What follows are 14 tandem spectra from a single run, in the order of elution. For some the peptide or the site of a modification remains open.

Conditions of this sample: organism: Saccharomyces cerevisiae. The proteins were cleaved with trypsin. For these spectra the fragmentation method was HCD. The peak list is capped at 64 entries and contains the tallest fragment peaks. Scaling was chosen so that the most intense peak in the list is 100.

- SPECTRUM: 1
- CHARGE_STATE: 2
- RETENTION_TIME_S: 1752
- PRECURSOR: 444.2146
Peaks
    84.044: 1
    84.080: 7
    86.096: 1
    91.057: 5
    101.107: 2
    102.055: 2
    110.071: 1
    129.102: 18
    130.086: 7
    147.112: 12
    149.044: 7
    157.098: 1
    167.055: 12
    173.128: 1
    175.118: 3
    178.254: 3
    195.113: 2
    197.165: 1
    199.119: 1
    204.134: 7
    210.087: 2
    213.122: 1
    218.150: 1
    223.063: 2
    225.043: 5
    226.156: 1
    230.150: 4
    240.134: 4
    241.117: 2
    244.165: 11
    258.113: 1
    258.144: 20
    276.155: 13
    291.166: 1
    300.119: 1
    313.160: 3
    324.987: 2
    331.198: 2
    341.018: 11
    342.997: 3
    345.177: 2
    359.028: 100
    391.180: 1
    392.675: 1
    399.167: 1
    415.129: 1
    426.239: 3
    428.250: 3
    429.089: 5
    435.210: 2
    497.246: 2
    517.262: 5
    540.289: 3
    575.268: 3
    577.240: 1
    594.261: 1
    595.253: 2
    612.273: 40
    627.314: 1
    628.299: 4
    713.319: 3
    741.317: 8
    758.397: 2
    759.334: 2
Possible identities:
#1 [Acetyl]-RNPSDEK, 0.85
#2 other, 0.15
Modifications: acetylation on the N-terminus
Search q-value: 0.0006
Assigned peaks: y1 at 147.112 | y2 at 276.155 | y3 at 391.180 | y5 at 575.268 | b1 at 199.119 | b2 at 313.160 | b4 at 497.246 | b5 at 612.273 | b6 at 741.317 | y1-H2O at 129.102 | y1-NH3 at 130.086 | y2-H2O at 258.144 | b5-H2O at 594.261 | b5-NH3 at 595.253 | a6 at 713.319 | prec-H2O 2+ at 435.210 | int(PSD) at 300.119 | immonium E-H2O at 84.044 | immonium K-NH3 at 84.080 | immonium K at 101.107 | immonium E at 102.055

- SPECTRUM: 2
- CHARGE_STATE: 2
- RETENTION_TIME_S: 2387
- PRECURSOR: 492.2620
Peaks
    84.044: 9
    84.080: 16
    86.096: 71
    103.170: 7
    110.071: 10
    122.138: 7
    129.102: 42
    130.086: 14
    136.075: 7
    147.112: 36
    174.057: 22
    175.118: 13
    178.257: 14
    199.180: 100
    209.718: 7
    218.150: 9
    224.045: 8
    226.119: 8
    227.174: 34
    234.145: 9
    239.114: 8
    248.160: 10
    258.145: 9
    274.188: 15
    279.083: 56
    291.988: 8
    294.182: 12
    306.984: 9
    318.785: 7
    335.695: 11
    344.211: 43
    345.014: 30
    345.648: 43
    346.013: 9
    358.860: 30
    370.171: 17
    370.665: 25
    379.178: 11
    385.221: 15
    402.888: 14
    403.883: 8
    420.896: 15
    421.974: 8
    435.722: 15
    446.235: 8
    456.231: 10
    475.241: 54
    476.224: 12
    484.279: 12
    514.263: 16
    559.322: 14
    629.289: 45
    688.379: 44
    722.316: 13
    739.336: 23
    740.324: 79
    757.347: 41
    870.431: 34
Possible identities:
#1 ILQN[Deamidated]EHTK, 0.99
Modifications: deamidation on N4
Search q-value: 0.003
Assigned peaks: y1 at 147.112 | y2 at 248.160 | y3 at 385.221 | y4 at 514.263 | y5 at 629.289 | y6 at 757.347 | y6 2+ at 379.178 | y7 at 870.431 | y7 2+ at 435.722 | b2 at 227.174 | y1-H2O at 129.102 | y1-NH3 at 130.086 | y6-H2O at 739.336 | y6-NH3 at 740.324 | y6-H2O 2+ at 370.171 | y6-NH3 2+ at 370.665 | a2 at 199.180 | int(HT) at 239.114 | immonium E-H2O at 84.044 | immonium K-NH3 at 84.080 | immonium L/I at 86.096 | immonium H at 110.071

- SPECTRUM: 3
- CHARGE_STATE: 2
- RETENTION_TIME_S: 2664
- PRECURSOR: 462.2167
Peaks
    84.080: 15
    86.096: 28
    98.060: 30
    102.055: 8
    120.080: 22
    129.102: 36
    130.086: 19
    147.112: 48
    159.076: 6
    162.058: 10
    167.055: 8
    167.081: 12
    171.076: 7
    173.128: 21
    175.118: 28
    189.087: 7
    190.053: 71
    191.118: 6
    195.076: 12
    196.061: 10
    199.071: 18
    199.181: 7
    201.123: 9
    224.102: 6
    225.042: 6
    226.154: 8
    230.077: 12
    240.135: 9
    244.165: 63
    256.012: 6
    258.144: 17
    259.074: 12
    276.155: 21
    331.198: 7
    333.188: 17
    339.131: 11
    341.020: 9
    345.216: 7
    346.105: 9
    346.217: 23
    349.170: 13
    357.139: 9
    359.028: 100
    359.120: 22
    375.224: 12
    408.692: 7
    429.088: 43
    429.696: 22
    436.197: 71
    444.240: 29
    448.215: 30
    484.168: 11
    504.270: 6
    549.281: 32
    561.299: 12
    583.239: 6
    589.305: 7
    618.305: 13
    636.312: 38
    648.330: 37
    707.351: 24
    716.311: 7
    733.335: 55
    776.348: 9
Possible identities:
#1 ESASISC[+71.0371]R, 0.90
Assigned peaks: y1 at 175.118 | y3 at 436.197 | y4 at 549.281 | y5 at 636.312 | y6 at 707.351 | y5-H2O at 618.305 | b2-H2O at 199.071 | b4-H2O at 357.139 | a1 at 102.055 | a2 at 189.087 | immonium L/I at 86.096

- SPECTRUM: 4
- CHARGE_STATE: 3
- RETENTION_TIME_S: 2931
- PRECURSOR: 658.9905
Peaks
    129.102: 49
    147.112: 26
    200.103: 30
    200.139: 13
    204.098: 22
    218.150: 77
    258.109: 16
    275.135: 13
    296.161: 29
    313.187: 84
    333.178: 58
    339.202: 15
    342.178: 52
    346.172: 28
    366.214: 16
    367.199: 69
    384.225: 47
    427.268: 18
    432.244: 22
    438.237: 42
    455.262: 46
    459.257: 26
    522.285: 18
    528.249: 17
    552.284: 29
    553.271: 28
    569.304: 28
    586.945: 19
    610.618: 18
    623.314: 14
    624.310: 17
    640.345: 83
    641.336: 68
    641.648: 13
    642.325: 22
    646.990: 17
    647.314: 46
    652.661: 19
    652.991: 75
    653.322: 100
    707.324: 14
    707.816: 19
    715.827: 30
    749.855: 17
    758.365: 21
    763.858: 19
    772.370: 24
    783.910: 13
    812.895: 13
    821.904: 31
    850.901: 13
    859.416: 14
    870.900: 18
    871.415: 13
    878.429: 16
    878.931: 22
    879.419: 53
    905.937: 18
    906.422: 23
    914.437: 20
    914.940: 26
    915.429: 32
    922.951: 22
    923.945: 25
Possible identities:
#1 KQEQDQIRNEHIVDAK and an aluminium ion in place of three protons (+23.958 Da), position not fixed by the fragments, 0.40
#2 other, 0.60
Assigned peaks: y1 at 147.112 | y2 at 218.150 | y3 at 333.178 | y4 at 432.244 | y9 2+ at 553.271 | y15 2+ at 923.945 | b11 2+ at 715.827 | b12 2+ at 772.370 | b13 2+ at 821.904 | b14 2+ at 879.419 | b15 2+ at 914.940 | y1-H2O at 129.102 | y2-H2O at 200.139 | y14-H2O 2+ at 850.901 | y15-NH3 2+ at 915.429 | b11-NH3 2+ at 707.324 | b12-NH3 2+ at 763.858 | b13-H2O 2+ at 812.895 | b14-NH3 2+ at 870.900 | b15-H2O 2+ at 905.937 | b15-NH3 2+ at 906.422 | prec-H2O 3+ at 652.991 | prec-NH3 3+ at 653.322

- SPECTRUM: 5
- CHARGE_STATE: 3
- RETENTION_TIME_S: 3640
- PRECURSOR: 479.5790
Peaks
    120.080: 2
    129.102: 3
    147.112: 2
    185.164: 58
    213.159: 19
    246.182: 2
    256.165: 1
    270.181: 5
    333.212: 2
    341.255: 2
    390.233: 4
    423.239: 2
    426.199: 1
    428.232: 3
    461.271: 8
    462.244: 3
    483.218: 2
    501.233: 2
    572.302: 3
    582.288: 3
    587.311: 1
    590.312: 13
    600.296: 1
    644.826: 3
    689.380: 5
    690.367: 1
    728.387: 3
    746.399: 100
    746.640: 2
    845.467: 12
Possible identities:
#1 AWDAFVGLDNTVK via the M+1 peak, 0.99
Modifications: none
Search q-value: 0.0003
Assigned peaks: y1 at 147.112 | y2 at 246.182 | y4 at 461.271 | y6 at 689.380 | y7 at 746.399 | y8 at 845.467 | y8 2+ at 423.239 | y1-H2O at 129.102 | y7-H2O at 728.387 | int(VGL) at 270.181 | immonium F at 120.080

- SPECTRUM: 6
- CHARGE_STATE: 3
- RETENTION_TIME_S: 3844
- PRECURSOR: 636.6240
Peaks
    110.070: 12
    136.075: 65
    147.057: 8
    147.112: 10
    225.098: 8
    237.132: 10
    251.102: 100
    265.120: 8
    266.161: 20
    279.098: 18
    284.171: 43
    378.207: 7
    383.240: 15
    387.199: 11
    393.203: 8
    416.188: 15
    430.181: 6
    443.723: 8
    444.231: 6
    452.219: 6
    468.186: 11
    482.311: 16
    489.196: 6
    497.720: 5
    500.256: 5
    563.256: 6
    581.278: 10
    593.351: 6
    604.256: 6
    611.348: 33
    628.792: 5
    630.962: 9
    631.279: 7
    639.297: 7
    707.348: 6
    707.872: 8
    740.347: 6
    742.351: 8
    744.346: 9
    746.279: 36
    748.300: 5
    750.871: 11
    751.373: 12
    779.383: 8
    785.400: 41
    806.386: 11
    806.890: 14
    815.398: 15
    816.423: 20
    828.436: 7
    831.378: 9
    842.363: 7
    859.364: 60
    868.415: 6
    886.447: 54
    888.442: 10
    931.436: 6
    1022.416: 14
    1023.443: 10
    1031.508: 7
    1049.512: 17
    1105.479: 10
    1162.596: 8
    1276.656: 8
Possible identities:
#1 DYESHNLYTC[+71.0371]EVVHK, 0.90
Assigned peaks: y1 at 147.112 | y2 at 284.171 | y3 at 383.240 | y4 at 482.311 | y5 at 611.348 | y6 at 785.400 | y6 2+ at 393.203 | y7 at 886.447 | y7 2+ at 443.723 | y8 at 1049.512 | y9 at 1162.596 | y10 at 1276.656 | y11 2+ at 707.348 | y12 2+ at 750.871 | y13 2+ at 815.398 | b2 at 279.098 | b6 at 746.279 | b7 at 859.364 | b7 2+ at 430.181 | b8 at 1022.416 | y2-H2O at 266.161 | y5-H2O at 593.351 | y8-H2O at 1031.508 | y12-NH3 2+ at 742.351 | y13-H2O 2+ at 806.386 | y13-NH3 2+ at 806.890 | b9-H2O at 1105.479 | a2 at 251.102 | int(SH) at 225.098 | int(YT) at 265.120 | int(ESHN) at 468.186 | immonium H at 110.070 | immonium Y at 136.075 | y12 2+ isotope at 751.373

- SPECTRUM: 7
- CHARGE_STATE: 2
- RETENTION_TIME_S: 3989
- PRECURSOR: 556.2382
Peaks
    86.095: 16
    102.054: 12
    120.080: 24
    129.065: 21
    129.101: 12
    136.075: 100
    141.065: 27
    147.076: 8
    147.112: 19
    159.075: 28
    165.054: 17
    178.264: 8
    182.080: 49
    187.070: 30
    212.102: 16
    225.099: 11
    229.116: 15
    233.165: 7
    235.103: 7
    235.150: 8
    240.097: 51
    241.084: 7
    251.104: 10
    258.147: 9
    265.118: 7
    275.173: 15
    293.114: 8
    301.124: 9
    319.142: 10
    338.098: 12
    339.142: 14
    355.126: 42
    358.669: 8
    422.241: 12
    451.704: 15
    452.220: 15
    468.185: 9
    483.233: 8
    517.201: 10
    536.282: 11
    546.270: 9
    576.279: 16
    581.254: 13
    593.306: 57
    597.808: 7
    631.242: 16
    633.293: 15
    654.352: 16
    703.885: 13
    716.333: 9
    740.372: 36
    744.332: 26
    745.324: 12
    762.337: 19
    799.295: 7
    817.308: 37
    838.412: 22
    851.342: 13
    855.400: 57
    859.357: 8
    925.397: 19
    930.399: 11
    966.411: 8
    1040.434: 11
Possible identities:
#1 ADYESHNLY, 0.99
Modifications: none
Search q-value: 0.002
Cleavage: one end was not made by the enzyme
Assigned peaks: y1 at 182.080 | y4 at 546.270 | y5 at 633.293 | y6 at 762.337 | y7 at 925.397 | y8 at 1040.434 | b2 at 187.070 | b7 at 817.308 | b8 at 930.399 | y6-H2O at 744.332 | y6-NH3 at 745.324 | b7-H2O at 799.295 | a2 at 159.075 | int(SHN) at 339.142 | int(SHNL) at 452.220 | int(ESHN) at 468.185 | int(YESH) at 517.201 | immonium L/I at 86.095 | immonium E at 102.054 | immonium Y at 136.075

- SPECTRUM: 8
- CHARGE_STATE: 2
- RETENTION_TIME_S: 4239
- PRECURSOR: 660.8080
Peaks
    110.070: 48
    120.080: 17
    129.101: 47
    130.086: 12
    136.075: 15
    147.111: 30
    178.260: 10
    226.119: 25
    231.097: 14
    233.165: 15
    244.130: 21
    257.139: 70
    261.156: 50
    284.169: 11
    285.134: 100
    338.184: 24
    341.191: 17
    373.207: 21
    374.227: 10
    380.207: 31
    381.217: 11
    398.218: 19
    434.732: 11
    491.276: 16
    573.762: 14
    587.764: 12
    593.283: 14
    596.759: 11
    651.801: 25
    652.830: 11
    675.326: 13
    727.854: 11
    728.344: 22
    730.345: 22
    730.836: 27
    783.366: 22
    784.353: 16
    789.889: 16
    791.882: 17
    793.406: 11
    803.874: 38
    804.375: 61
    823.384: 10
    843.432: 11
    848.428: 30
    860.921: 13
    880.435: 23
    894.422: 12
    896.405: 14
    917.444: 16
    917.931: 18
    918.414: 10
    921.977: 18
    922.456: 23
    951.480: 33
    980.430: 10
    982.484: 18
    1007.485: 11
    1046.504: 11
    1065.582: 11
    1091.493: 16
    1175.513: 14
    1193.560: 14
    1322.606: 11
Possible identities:
#1 GGTFDHIHDGHK, 0.65
#2 other, 0.35
Assigned peaks: y1 at 147.111 | y2 at 284.169 | y3 at 341.191 | y5 at 593.283 | y7 at 843.432 | b7 at 728.344 | b9 at 980.430 | b11 2+ at 587.764 | y1-NH3 at 130.086 | prec-H2O 2+ at 651.801 | immonium H at 110.070 | immonium F at 120.080

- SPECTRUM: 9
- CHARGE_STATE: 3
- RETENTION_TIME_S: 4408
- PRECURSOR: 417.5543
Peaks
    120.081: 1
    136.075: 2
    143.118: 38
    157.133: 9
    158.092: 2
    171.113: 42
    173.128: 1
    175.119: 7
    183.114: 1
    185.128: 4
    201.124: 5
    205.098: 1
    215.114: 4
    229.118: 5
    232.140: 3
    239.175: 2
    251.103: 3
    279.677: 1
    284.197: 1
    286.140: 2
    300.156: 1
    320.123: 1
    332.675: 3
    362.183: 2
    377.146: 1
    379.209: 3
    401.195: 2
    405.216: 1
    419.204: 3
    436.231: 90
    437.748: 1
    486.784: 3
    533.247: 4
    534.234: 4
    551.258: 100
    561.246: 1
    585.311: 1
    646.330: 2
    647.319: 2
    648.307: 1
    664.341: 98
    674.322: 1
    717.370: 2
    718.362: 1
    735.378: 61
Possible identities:
#1 RLMASSPQFGR via the M+1 peak, 0.90
Modifications: none
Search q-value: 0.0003
Assigned peaks: y1 at 175.119 | y2 at 232.140 | y3 at 379.209 | b3 2+ at 201.124 | b6 at 646.330 | b8 2+ at 436.231 | y1-NH3 at 158.092 | y2-NH3 at 215.114 | y3-NH3 at 362.183 | y6-NH3 at 674.322 | int(MASS) at 377.146 | immonium F at 120.081

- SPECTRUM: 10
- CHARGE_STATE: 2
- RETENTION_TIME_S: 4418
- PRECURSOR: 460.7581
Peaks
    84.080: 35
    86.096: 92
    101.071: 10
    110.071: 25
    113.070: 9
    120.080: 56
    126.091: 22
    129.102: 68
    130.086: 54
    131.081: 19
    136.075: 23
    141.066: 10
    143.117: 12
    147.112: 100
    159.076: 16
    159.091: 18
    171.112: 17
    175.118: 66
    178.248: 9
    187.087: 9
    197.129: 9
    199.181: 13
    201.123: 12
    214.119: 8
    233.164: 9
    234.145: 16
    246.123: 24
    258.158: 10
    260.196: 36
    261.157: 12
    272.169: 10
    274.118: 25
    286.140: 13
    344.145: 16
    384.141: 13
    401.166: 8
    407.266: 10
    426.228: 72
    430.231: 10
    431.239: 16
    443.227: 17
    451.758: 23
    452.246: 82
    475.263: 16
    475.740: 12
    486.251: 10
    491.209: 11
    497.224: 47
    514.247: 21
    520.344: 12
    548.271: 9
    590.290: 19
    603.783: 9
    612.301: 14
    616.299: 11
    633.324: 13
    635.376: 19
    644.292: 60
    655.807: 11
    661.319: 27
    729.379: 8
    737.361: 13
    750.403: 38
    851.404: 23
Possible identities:
#1 [Acetyl]-KDDLFIK, 0.90
Modifications: acetylation on the N-terminus
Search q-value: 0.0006
Assigned peaks: y1 at 147.112 | y2 at 260.196 | y3 at 407.266 | y4 at 520.344 | y5 at 635.376 | y6 at 750.403 | b1 at 171.112 | b2 at 286.140 | b3 at 401.166 | b4 at 514.247 | b5 at 661.319 | y1-H2O at 129.102 | y1-NH3 at 130.086 | b3-NH3 at 384.141 | b4-NH3 at 497.224 | b5-NH3 at 644.292 | a1 at 143.117 | a5 at 633.324 | prec-H2O 2+ at 451.758 | prec-NH3 2+ at 452.246 | int(LF-CO) at 233.164 | int(LF) at 261.157 | int(DDL) at 344.145 | int(DDLF) at 491.209 | immonium K-NH3 at 84.080 | immonium L/I at 86.096 | immonium F at 120.080

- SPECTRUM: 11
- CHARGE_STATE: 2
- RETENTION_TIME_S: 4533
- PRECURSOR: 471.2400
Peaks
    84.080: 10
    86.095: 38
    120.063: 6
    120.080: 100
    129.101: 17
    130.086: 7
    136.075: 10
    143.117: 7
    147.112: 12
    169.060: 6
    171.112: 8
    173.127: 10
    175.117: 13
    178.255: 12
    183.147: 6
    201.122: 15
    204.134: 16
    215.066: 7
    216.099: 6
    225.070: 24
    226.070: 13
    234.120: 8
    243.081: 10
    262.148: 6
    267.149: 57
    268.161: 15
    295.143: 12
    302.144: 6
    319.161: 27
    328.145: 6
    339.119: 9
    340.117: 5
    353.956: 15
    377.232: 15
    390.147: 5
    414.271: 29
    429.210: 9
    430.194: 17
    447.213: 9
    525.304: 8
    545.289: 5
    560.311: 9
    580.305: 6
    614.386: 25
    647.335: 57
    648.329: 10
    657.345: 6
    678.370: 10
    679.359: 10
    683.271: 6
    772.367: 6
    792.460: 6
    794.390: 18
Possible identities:
#1 FFSIQN[Deamidated]GK, 0.99
Modifications: deamidation on N6
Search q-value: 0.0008
Assigned peaks: y1 at 147.112 | y2 at 204.134 | y3 at 319.161 | y4 at 447.213 | y5 at 560.311 | y6 at 647.335 | y7 at 794.390 | b2 at 295.143 | y1-H2O at 129.101 | y1-NH3 at 130.086 | y4-H2O at 429.210 | y4-NH3 at 430.194 | a2 at 267.149 | int(SI-CO) at 173.127 | int(SI) at 201.122 | immonium K-NH3 at 84.080 | immonium L/I at 86.095 | immonium F at 120.080

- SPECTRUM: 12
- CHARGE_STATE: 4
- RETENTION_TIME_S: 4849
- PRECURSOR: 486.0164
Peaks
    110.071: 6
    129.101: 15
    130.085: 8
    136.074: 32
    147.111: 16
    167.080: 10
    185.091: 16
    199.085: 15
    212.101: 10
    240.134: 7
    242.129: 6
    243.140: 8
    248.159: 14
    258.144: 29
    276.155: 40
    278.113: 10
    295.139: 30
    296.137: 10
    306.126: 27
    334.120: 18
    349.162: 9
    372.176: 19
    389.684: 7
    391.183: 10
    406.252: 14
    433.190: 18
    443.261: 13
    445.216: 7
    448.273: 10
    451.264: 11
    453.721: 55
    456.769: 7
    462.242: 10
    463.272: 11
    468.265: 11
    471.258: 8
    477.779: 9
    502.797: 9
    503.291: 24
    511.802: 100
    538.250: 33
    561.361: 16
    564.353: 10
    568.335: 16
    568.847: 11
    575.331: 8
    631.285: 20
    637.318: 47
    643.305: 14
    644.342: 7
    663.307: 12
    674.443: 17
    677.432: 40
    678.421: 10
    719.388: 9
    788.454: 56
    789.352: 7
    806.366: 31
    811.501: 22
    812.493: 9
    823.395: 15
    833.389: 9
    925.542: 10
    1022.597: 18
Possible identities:
#1 NKEVN[Deamidated]GYIPNHLISLTK, 0.95
Modifications: deamidation on N5
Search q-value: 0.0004
Assigned peaks: y1 at 147.111 | y2 at 248.159 | y4 at 448.273 | y5 at 561.361 | y6 at 674.443 | y7 at 811.501 | y7 2+ at 406.252 | y8 at 925.542 | y8 2+ at 463.272 | y9 at 1022.597 | y9 2+ at 511.802 | y10 2+ at 568.335 | b4 at 471.258 | b6 at 643.305 | b7 at 806.366 | y1-H2O at 129.101 | y1-NH3 at 130.085 | y9-H2O 2+ at 502.797 | y9-NH3 2+ at 503.291 | b7-NH3 at 789.352 | a4 at 443.261 | int(PNH) at 349.162 | int(HLIS) at 451.264 | int(IPNH) at 462.242 | int(PNHLI) at 575.331 | immonium H at 110.071 | immonium Y at 136.074

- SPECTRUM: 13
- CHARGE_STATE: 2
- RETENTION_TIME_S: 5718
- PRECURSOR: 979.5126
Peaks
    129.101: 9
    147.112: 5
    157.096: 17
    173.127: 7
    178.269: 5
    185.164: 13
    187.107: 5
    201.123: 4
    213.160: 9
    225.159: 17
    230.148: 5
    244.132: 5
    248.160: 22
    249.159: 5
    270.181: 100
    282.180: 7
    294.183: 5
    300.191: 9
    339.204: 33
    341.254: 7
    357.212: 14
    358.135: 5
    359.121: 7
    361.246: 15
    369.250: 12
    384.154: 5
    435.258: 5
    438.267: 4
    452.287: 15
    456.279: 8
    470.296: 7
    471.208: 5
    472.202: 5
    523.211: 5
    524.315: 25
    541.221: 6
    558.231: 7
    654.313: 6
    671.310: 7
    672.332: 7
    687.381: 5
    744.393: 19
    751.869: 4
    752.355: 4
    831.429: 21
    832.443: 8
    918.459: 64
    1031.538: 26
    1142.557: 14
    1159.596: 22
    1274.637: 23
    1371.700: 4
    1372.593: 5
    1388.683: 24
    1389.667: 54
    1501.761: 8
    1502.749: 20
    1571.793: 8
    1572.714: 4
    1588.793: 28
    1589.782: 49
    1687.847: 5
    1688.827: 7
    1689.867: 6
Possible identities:
#1 GVLVSLN[Deamidated]DQISSGYYITK, 0.90
#2 GVLVSLNDQISSGYYITK via the M+1 peak, 0.10
A deamidated peptide is hard to tell from a heavier isotope of the unmodified one.
Modifications: deamidation on N7
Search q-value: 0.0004
Assigned peaks under the best match: y1 at 147.112 | y2 at 248.160 | y3 at 361.246 | y4 at 524.315 | y5 at 687.381 | y6 at 744.393 | y7 at 831.429 | y8 at 918.459 | y9 at 1031.538 | y10 at 1159.596 | y11 at 1274.637 | y12 at 1389.667 | y13 at 1502.749 | y13 2+ at 751.869 | y14 at 1589.782 | y15 at 1688.827 | b2 at 157.096 | b3 at 270.181 | b4 at 369.250 | b5 at 456.279 | y2-H2O at 230.148 | y10-NH3 at 1142.557 | y14-NH3 at 1572.714 | b5-H2O at 438.267 | a2 at 129.101 | a4 at 341.254 | int(SL-CO) at 173.127 | int(VL-CO) at 185.164 | int(VS) at 187.107 | int(SL) at 201.123 | int(VL) at 213.160 | int(LVS-H2O) at 282.180 | int(LVS) at 300.191 | int(N[Deamidated]DQ) at 359.121 | int(GYY) at 384.154 | int(LN[Deamidated]DQ) at 472.202

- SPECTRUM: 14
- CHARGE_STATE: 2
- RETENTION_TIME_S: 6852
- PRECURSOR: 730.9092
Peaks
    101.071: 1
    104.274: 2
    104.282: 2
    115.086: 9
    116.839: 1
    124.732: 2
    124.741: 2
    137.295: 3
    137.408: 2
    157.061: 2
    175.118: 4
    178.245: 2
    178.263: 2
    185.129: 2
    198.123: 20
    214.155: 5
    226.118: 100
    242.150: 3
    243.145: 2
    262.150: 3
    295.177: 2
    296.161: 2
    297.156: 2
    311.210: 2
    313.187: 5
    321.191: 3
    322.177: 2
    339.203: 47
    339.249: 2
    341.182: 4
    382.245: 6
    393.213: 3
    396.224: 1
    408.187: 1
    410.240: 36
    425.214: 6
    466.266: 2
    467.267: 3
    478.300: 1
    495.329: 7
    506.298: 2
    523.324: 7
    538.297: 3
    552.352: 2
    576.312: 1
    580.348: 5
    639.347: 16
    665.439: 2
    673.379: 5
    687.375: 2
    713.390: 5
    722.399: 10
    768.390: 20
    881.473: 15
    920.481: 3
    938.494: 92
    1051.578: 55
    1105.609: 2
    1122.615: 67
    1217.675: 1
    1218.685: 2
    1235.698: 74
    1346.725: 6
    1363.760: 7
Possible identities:
#1 PQLALGLETLYSR, 0.99
Modifications: none
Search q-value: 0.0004
Cleavage: one end was not made by the enzyme
Assigned peaks: y1 at 175.118 | y2 at 262.150 | y3 at 425.214 | y4 at 538.297 | y5 at 639.347 | y6 at 768.390 | y7 at 881.473 | y8 at 938.494 | y9 at 1051.578 | y10 at 1122.615 | y11 at 1235.698 | y12 at 1363.760 | b2 at 226.118 | b3 at 339.203 | b4 at 410.240 | b5 at 523.324 | b6 at 580.348 | y3-NH3 at 408.187 | y8-H2O at 920.481 | y12-NH3 at 1346.725 | y12-H2O 2+ at 673.379 | b3-H2O at 321.191 | b3-NH3 at 322.177 | b4-NH3 at 393.213 | b5-NH3 at 506.298 | a2 at 198.123 | a3 at 311.210 | a4 at 382.245 | a5 at 495.329 | a6 at 552.352 | prec-NH3 2+ at 722.399 | int(LA) at 185.129 | int(QL-CO) at 214.155 | int(QL) at 242.150 | int(QLA) at 313.187 | immonium Q at 101.071